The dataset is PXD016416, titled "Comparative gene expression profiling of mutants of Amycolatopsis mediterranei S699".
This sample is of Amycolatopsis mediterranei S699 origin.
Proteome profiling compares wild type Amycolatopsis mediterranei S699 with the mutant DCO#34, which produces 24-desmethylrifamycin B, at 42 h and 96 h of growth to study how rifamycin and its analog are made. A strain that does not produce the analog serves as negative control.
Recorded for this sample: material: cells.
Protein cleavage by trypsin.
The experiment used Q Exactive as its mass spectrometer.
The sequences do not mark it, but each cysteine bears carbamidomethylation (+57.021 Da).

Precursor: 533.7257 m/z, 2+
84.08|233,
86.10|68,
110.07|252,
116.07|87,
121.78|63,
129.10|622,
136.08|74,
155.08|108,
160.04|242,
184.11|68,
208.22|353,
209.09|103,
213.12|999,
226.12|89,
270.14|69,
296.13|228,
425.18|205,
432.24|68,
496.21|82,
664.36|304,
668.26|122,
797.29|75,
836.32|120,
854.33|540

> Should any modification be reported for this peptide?
None.

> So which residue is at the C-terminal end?
Proline (P).

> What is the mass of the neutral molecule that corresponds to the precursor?
Multiplying (m/z − 1.00728) by 2 gives a neutral mass of 1065.437 Da.

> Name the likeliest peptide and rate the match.
SAHEAGDEGPP [99%]

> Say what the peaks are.
imm H at 110.07, y1 at 116.07, GP internal at 155.08, y2 at 213.12, y3 at 270.14, b3 at 296.13, b4 at 425.18, b5 at 496.21, b7 at 668.26, b9-H2O at 836.32, b9 at 854.33

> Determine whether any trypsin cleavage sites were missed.
Zero missed sites.

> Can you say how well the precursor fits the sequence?
The calculated m/z is 533.7254, so the error is +0.5 ppm.